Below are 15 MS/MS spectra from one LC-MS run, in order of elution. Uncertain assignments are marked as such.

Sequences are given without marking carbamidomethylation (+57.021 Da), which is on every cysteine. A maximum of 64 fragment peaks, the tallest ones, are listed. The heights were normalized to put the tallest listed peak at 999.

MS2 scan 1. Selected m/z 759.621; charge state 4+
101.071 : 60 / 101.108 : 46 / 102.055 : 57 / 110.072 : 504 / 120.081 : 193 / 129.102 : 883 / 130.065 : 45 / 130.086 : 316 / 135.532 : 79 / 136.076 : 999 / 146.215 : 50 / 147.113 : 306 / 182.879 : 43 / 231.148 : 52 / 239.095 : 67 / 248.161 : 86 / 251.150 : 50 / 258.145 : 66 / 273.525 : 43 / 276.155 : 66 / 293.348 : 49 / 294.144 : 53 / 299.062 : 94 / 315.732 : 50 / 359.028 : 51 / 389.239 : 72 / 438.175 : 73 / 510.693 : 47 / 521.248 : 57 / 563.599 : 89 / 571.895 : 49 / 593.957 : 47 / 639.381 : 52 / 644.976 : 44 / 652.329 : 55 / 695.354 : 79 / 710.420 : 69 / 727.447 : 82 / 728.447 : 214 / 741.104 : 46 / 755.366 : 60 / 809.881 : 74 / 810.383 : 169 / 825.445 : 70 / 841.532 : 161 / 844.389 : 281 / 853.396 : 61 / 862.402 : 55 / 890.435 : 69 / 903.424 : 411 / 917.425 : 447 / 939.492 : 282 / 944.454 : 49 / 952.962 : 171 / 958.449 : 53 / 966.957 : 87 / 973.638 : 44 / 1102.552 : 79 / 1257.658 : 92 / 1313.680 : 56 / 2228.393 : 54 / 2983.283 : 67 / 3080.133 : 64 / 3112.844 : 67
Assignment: LMFRNARHYNEEGSQVYNDAHILEK with an M+1 precursor
How sure: 99%
Bond coverage: 13 of 24; Organism: Mus musculus; Observed mass: 3034.455 Da (M+1 peak); Stretches of unproven order: L1-N10, H21-I22
Identified fragments: immonium Q at 101.071; immonium K at 101.108; immonium E at 102.055; immonium H at 110.072; immonium F at 120.081; y1-H2O+ at 129.102; y1-NH3+ at 130.086; immonium Y at 136.076; y1+ at 147.113; HI internal at 251.150; y2-H2O+ at 258.145; y2+ at 276.155; y3+ at 389.239; NDAH internal at 438.175; b12+++ at 521.248; y5+ at 639.381; b16+++ at 644.976; b10++ at 652.329; y6+ at 710.420; b13++ at 809.881; b13++ isotope at 810.383; y7+ at 825.445; b14-H2O++ at 844.389; b14++ at 853.396; b15++ at 917.425; y8+ at 939.492; b16-NH3++ at 958.449; b16++ at 966.957; y9+ at 1102.552

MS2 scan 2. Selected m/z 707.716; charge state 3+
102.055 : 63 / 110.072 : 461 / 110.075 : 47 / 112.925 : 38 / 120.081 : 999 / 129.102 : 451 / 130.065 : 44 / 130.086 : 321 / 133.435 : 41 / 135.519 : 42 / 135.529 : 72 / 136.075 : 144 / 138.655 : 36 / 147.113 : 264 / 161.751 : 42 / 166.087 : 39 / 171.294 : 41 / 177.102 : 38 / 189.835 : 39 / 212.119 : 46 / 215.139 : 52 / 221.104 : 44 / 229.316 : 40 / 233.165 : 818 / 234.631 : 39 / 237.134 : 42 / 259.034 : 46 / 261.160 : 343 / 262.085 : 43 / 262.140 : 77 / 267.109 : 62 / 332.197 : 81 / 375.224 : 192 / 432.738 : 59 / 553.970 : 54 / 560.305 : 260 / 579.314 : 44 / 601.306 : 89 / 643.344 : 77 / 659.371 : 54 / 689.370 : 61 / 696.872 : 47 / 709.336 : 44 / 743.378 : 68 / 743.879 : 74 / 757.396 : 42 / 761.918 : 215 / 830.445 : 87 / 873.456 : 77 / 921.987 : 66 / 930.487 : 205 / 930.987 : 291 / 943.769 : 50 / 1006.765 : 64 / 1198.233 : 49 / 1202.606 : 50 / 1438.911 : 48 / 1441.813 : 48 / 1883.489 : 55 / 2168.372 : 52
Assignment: FIAEHGASRLLEHVGQLDK with an M+1 precursor
How sure: 99%
Bond coverage: 9 of 18; Organism: Mus musculus; Observed mass: 2120.126 Da (M+1 peak); Stretches of unproven order: F1-I2, G6-H13, G15-Q16
Identified fragments: immonium E at 102.055; immonium H at 110.072; immonium F at 120.081; y1-H2O+ at 129.102; y1-NH3+ at 130.086; y1+ at 147.113; a2+ at 233.165; HV internal at 237.134; b2+ at 261.160; y2+ at 262.140; EH internal at 267.109; b3+ at 332.197; y3+ at 375.224; y5+ at 560.305; y6+ at 659.371; y14++ at 761.918; y15++ at 830.445; b16++ at 873.456; y17++ at 930.487; y17++ isotope at 930.987

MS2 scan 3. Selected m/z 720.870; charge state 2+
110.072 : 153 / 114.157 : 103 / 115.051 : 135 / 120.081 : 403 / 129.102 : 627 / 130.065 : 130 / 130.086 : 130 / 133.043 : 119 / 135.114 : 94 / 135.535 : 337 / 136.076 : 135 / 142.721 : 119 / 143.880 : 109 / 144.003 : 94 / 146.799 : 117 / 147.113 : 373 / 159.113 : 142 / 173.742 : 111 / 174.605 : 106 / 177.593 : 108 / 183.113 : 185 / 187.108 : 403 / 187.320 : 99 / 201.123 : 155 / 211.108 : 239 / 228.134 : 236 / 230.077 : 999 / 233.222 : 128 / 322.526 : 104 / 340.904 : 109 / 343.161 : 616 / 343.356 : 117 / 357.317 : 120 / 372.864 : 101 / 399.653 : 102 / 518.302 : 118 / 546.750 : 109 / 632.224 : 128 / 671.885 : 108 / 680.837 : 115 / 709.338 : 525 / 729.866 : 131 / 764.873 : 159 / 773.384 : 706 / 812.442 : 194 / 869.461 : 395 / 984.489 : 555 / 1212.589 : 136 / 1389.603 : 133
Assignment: LNDIDGFFTRNK with an M+1 precursor
How sure: 99%
Bond coverage: 7 of 11; Organism: Mus musculus; Observed mass: 1439.725 Da (M+1 peak); Stretches of unproven order: L1-N2, T9-N11
Identified fragments: immonium F at 120.081; y1-H2O+ at 129.102; y1-NH3+ at 130.086; y1+ at 147.113; b2-NH3+ at 211.108; b2+ at 228.134; b3+ at 343.161; y4+ at 518.302; y6+ at 812.442; y7+ at 869.461; y8+ at 984.489; y10+ at 1212.589

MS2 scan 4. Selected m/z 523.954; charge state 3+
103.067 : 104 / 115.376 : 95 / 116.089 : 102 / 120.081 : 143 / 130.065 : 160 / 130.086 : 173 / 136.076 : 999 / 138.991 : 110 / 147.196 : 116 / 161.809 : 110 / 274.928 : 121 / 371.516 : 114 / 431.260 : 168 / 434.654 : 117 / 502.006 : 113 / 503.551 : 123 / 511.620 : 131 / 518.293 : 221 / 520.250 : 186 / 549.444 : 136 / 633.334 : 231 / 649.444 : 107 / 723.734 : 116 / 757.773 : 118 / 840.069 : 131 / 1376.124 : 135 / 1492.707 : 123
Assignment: YERAIYAALSGNLK with an M+1 precursor
How sure: 90%
Bond coverage: 4 of 13; Organism: Mus musculus; Observed mass: 1568.840 Da (M+1 peak); Stretches of unproven order: Y1-A4, Y6-L9, G11-K14
Identified fragments: y1-NH3+ at 130.086; immonium Y at 136.076; y4+ at 431.260; y5+ at 518.293; b4+ at 520.250; b5+ at 633.334

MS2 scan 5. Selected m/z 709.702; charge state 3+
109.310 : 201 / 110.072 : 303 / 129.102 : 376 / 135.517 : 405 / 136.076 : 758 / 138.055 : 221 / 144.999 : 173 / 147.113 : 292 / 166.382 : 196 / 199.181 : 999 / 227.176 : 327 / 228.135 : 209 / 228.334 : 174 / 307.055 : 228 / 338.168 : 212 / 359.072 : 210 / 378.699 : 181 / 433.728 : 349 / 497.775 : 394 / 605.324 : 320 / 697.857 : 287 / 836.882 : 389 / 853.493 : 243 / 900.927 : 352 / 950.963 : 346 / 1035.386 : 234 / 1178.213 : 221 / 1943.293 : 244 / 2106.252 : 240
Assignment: LLVGAYDADVDIRDYSGRK with an M+1 precursor
How sure: 90%
Bond coverage: 5 of 18; Organism: Mus musculus; Observed mass: 2126.084 Da (M+1 peak); Stretches of unproven order: G4-D7, A8-D11, I12-R18
Identified fragments: y1-H2O+ at 129.102; immonium Y at 136.076; y1+ at 147.113; a2+ at 199.181; b2+ at 227.176; VGA internal at 228.135; y8++ at 497.775; y12++ at 697.857; y16++ at 900.927

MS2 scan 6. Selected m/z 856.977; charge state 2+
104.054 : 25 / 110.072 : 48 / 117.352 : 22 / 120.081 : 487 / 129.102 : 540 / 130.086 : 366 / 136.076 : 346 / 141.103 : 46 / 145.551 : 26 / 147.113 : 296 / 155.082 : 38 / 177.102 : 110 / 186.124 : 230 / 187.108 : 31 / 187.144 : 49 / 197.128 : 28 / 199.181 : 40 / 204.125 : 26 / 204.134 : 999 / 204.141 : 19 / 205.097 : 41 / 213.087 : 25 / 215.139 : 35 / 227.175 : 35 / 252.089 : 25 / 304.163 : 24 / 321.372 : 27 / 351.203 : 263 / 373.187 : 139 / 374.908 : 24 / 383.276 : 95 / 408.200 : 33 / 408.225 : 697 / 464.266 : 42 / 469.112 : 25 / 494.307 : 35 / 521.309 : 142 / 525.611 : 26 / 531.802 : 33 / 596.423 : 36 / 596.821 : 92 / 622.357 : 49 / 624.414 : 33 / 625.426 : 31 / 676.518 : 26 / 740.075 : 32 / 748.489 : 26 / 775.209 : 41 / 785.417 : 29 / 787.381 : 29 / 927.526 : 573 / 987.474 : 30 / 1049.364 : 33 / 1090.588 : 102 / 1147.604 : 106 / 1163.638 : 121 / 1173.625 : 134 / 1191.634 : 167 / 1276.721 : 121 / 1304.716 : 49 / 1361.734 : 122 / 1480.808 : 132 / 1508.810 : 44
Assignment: ILRQLTSDYTIGFGK with an M+1 precursor
How sure: 99%
Bond coverage: 11 of 14; Organism: Mus musculus; Observed mass: 1711.939 Da (M+1 peak); Stretches of unproven order: Q4-L5, S7-D8
Identified fragments: immonium F at 120.081; y1-H2O+ at 129.102; y1-NH3+ at 130.086; immonium Y at 136.076; y1+ at 147.113; GF-CO internal at 177.102; y2-H2O+ at 186.124; y2-NH3+ at 187.108; LT-CO internal at 187.144; LT-H2O internal at 197.128; a2+ at 199.181; y2+ at 204.134; GF internal at 205.097; LT internal at 215.139; b2+ at 227.175; y3+ at 351.203; b3+ at 383.276; y4+ at 408.225; b8++ at 464.266; b4-NH3+ at 494.307; y5+ at 521.309; a5+ at 596.423; y6+ at 622.357; b5+ at 624.414; y7+ at 785.417; b8+ at 927.526; y9+ at 987.474; b9+ at 1090.588; a10+ at 1163.638; b10-H2O+ at 1173.625; b10+ at 1191.634; a11+ at 1276.721; b11+ at 1304.716; b12+ at 1361.734; a13+ at 1480.808; b13+ at 1508.810

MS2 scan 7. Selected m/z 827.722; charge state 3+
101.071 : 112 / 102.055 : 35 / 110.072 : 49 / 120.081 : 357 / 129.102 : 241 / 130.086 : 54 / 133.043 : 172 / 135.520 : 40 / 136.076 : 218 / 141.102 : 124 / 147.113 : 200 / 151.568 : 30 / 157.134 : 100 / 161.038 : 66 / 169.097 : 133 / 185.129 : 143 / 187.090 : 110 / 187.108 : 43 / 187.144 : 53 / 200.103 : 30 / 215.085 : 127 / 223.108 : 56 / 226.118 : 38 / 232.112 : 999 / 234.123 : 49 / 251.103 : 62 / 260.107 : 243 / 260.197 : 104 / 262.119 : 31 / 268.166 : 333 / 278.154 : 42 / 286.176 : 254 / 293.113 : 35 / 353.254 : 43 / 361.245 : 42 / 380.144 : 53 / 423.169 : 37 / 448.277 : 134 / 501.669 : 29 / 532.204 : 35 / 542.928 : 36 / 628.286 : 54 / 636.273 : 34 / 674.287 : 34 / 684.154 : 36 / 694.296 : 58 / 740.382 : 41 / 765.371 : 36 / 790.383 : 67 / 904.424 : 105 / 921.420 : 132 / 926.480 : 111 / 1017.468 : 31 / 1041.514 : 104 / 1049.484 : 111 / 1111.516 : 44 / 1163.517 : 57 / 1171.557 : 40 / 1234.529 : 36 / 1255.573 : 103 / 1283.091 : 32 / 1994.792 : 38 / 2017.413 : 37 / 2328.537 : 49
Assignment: CVYDRVGAQNFEDVSYESTLK with an M+1 precursor
How sure: 98%
Bond coverage: 13 of 20; Organism: Mus musculus; Observed mass: 2480.144 Da (M+1 peak); Stretches of unproven order: C1-V2, D4-R5, V6-A8, F11-E12, V14-S15, Y16-E17
Identified fragments: immonium Q at 101.071; immonium E at 102.055; immonium F at 120.081; y1-H2O+ at 129.102; y1-NH3+ at 130.086; a1+ at 133.043; immonium Y at 136.076; y1+ at 147.113; VS-H2O internal at 169.097; VS internal at 187.108; AQ internal at 200.103; SY-CO internal at 223.108; a2+ at 232.112; NF-CO internal at 234.123; SY internal at 251.103; b2+ at 260.107; y2+ at 260.197; NF internal at 262.119; YE internal at 293.113; y3+ at 361.245; SYE internal at 380.144; b3+ at 423.169; y4+ at 448.277; b5+ at 694.296; y6+ at 740.382; b8+ at 921.420; y8+ at 926.480; y9+ at 1041.514; b9+ at 1049.484; b10+ at 1163.517

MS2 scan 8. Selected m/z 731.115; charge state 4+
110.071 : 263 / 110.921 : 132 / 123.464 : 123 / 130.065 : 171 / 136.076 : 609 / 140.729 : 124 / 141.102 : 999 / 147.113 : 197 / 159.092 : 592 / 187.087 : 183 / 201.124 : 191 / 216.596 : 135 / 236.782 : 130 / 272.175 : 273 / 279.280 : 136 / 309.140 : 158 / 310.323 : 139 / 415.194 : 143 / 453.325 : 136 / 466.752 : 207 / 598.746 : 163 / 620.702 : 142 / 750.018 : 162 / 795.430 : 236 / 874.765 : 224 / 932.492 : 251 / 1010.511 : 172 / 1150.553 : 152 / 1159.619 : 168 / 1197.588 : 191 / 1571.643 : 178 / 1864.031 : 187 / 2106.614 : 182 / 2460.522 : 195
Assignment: IWDLNMEN[Deamidated]RPVETYQVHEYLRSK
How sure: 40%
Alternatives: IWDLNMENRPVETYQVHEYLRSK with an M+1 precursor (prob. 35%); IWDLN[Deamidated]MENRPVETYQVHEYLRSK (prob. 5%)
Organism: Mus musculus; Observed mass: 2920.431 Da
Identified fragments (first sequence): immonium H at 110.071; immonium Y at 136.076; y1+ at 147.113; immonium W at 159.092; a2+ at 272.175; b3+ at 415.194; y7++ at 466.752; y6+ at 795.430; y21+++ at 874.765; y7+ at 932.492; y16++ at 1010.511; y9+ at 1159.619; y19++ at 1197.588

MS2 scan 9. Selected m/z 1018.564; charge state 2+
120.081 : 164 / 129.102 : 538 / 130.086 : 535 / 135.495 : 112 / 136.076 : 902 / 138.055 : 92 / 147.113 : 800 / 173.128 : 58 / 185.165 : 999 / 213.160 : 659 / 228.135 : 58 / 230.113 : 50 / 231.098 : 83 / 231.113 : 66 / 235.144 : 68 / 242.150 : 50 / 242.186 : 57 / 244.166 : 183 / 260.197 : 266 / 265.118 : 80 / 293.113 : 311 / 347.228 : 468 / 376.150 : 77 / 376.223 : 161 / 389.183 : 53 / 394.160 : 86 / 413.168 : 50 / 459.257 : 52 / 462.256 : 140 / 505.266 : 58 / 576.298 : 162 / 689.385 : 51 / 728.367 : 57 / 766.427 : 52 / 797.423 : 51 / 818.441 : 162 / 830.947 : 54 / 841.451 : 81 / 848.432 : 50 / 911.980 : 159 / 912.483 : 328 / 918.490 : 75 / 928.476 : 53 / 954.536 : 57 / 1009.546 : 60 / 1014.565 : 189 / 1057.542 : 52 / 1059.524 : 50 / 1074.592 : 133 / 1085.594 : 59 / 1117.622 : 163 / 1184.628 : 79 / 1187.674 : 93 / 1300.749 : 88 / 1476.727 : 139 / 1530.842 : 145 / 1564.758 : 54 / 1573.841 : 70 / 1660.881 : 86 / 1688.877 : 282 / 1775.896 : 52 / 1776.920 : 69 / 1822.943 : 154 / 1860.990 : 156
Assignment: LVYETELLRTQLNDSLK with an M+1 precursor
How sure: 99%
Bond coverage: 13 of 16; Organism: Mus musculus; Observed mass: 2035.113 Da (M+1 peak); Stretches of unproven order: L1-V2, T5-E6, T10-Q11
Identified fragments: y1-H2O+ at 129.102; y1-NH3+ at 130.086; immonium Y at 136.076; y1+ at 147.113; a2+ at 185.165; b2+ at 213.160; LN internal at 228.135; TQ internal at 230.113; ET internal at 231.098; QL internal at 242.150; y2-H2O+ at 242.186; y2+ at 260.197; YE-CO internal at 265.118; YE internal at 293.113; y3+ at 347.228; YET-H2O internal at 376.150; b3+ at 376.223; YET internal at 394.160; y4+ at 462.256; b4+ at 505.266; y5+ at 576.298; y6+ at 689.385; b7+ at 848.432; y15++ at 911.980; y15++ isotope at 912.483; y8+ at 918.490; p-NH3++ at 1009.546; y9+ at 1074.592; b9+ at 1117.622; y10+ at 1187.674; y11+ at 1300.749; y13+ at 1530.842; b13+ at 1573.841; a14+ at 1660.881; b14+ at 1688.877; b15+ at 1775.896; y15+ at 1822.943

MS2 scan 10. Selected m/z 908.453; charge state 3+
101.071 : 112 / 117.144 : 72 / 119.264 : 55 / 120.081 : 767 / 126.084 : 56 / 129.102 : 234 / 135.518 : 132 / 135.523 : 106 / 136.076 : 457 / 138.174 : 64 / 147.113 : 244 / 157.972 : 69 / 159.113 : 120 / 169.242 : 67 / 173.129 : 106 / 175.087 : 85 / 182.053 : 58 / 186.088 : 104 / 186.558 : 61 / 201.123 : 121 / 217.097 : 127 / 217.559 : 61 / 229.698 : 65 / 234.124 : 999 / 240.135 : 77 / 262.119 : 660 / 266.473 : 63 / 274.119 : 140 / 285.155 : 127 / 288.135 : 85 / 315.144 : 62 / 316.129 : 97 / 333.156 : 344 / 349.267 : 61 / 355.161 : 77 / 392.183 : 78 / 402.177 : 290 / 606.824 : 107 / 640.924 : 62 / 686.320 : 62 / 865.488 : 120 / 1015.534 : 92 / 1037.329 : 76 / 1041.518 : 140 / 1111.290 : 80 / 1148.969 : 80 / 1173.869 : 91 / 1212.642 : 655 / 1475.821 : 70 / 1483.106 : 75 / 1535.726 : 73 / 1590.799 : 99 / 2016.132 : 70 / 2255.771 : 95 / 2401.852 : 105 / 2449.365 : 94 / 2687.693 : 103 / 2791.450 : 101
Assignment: NFASVQGVSLESGSFPSYSAYRLQK with an M+1 precursor
How sure: 85%
Bond coverage: 6 of 24; Organism: Mus musculus; Observed mass: 2722.337 Da (M+1 peak); Stretches of unproven order: N1-F2, S4-E11, S12-F15, P16-Y18, S19-Q24
Identified fragments: immonium Q at 101.071; immonium F at 120.081; y1-H2O+ at 129.102; immonium Y at 136.076; y1+ at 147.113; SL-CO internal at 173.129; QG internal at 186.088; SL internal at 201.123; a2+ at 234.124; b2+ at 262.119; VQG internal at 285.155; b3-H2O+ at 315.144; b3-NH3+ at 316.129; b3+ at 333.156; b4-H2O+ at 402.177; y10++ at 606.824; b7-H2O+ at 686.320; y7+ at 865.488; y10+ at 1212.642; y14+ at 1590.799

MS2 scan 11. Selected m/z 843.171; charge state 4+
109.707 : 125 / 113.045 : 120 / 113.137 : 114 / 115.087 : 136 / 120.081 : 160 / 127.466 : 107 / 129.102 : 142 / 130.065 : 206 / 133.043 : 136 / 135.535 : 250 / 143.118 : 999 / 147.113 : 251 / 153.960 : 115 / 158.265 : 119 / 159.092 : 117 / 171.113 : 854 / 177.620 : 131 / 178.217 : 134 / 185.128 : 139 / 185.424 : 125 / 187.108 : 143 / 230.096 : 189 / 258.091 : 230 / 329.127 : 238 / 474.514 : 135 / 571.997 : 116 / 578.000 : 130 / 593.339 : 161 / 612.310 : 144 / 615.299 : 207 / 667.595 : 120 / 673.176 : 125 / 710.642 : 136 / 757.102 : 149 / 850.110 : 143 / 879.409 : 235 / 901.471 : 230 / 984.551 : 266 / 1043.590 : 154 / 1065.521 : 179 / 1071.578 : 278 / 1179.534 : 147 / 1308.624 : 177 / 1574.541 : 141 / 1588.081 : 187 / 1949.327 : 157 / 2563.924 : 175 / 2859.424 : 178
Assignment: AVVSQRLTESPCALVASQYGWSGNMERIMK with an M+1 precursor
How sure: 60%
Observed mass: 3368.655 Da (M+1 peak)
Identified fragments: y1-H2O+ at 129.102; immonium C(cam) at 133.043; a2+ at 143.118; y1+ at 147.113; immonium W at 159.092; b2+ at 171.113; PCA internal at 329.127; y15++ at 879.409; b9+ at 984.551; a10+ at 1043.590; y9+ at 1065.521; b10+ at 1071.578; y11+ at 1308.624

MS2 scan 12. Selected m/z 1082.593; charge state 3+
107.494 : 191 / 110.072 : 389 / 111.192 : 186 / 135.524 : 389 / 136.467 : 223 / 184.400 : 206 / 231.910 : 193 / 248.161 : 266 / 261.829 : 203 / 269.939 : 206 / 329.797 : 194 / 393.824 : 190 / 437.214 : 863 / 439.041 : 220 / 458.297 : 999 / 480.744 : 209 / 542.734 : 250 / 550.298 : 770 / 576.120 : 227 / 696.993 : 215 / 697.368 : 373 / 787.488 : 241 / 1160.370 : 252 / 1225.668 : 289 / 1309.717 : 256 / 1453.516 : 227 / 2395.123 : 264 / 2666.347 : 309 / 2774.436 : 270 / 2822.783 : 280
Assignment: GIHELFVPENKVDQIRAEAETLPSLPITK with an M+1 precursor
How sure: 50%
Alternatives: GIHELFVPEN[Deamidated]KVDQIRAEAETLPSLPITK (prob. 5%)
Deamidation and a 13C precursor both add about 1 Da.
Observed mass: 3244.757 Da (M+1 peak)
Identified fragments (first sequence): immonium H at 110.072; y2+ at 248.161; b4+ at 437.214; y4+ at 458.297; b5+ at 550.298; b6+ at 697.368

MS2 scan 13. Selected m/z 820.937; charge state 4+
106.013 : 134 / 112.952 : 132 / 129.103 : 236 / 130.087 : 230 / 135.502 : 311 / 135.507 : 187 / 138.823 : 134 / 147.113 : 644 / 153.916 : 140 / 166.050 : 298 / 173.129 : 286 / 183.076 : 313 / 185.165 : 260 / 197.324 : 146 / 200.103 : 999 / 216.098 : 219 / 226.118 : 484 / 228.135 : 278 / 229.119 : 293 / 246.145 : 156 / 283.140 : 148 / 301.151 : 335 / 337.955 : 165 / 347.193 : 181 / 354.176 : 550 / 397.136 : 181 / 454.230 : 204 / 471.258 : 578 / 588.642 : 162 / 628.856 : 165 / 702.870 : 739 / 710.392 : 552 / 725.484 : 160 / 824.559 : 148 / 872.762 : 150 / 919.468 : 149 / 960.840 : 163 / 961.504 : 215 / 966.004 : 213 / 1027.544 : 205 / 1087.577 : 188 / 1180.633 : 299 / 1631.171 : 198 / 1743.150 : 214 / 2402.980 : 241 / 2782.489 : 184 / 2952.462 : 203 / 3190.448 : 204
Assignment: AQTVSQINHKLEAQLVDLRSELTETQAEK with an M+1 precursor
How sure: 90%
Bond coverage: 8 of 28; Organism: Mus musculus; Observed mass: 3279.719 Da (M+1 peak); Stretches of unproven order: A1-Q2, S5-E12, A13-D17, L18-E21, L22-Q26, A27-E28
Identified fragments: y1-H2O+ at 129.103; y1-NH3+ at 130.087; y1+ at 147.113; b2-NH3+ at 183.076; b2+ at 200.103; b3-H2O+ at 283.140; b3+ at 301.151; y3+ at 347.193; y12++ at 702.870; b7-H2O+ at 710.392; y8+ at 919.468; y25+++ at 960.840; y17++ at 966.004; y27+++ at 1027.544

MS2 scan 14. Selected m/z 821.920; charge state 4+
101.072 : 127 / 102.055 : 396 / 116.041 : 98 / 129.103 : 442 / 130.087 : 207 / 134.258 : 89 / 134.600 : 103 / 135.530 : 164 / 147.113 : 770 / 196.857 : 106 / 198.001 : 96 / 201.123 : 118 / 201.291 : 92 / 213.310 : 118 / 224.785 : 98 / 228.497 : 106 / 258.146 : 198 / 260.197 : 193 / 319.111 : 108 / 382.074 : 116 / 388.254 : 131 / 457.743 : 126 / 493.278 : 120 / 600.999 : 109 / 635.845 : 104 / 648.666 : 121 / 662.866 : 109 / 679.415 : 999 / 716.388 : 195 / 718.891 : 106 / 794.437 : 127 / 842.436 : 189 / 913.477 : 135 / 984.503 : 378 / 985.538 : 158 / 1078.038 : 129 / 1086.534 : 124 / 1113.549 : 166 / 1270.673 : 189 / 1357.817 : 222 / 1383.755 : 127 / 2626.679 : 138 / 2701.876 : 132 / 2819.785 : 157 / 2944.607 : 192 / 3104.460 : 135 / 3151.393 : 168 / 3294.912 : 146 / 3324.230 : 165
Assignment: DLERSLQAAEEQLSQSRNVVADQEAQIQK with an M+1 precursor
How sure: 90%
Bond coverage: 8 of 28; Organism: Mus musculus; Observed mass: 3283.651 Da (M+1 peak); Stretches of unproven order: D1-Q7, E11-V19, V20-Q23, E24-Q26, I27-Q28
Identified fragments: immonium Q at 101.072; immonium E at 102.055; y1-H2O+ at 129.103; y1-NH3+ at 130.087; y1+ at 147.113; a2+ at 201.123; y2-NH3+ at 258.146; y3+ at 388.254; y6+ at 716.388; b7+ at 842.436; b8+ at 913.477; b9+ at 984.503; b19++ at 1078.038; b10+ at 1113.549

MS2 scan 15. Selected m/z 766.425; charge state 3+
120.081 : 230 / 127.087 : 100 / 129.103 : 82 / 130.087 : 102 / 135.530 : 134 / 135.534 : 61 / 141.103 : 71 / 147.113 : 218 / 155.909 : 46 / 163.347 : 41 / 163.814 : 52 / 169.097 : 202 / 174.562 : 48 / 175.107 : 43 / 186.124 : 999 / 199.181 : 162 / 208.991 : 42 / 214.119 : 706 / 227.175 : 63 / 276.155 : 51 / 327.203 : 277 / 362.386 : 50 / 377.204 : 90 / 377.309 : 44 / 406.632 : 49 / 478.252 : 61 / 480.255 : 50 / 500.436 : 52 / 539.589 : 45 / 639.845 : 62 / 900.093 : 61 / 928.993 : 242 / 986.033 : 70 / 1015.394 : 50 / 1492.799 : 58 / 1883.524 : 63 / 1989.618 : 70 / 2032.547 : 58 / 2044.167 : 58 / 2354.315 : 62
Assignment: NVLITDFFGSVRKVEITTEK with an M+1 precursor
How sure: 90%
Bond coverage: 7 of 19; Organism: Mus musculus; Observed mass: 2296.253 Da (M+1 peak); Stretches of unproven order: N1-V2, T5-I16
Identified fragments: immonium F at 120.081; y1-H2O+ at 129.103; y1-NH3+ at 130.087; y1+ at 147.113; a2+ at 186.124; LI-CO internal at 199.181; b2+ at 214.119; LI internal at 227.175; y2+ at 276.155; b3+ at 327.203; y3+ at 377.204; y4+ at 478.252; y16++ at 928.993

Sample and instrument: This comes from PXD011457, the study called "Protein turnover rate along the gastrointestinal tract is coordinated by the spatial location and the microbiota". Sample species: Mus musculus. Epithelial cells were lysed in boiling SDS buffer, digested with LysC by FASP and fractionated by SAX into pH fractions. Mucus samples were prepared by FASP with guanidinium chloride. Analysis was by nanoLC-MS/MS on a Q Exactive. Experimental condition: fraction: SAX fraction pH 3. Tandem mass spectra were obtained by HCD.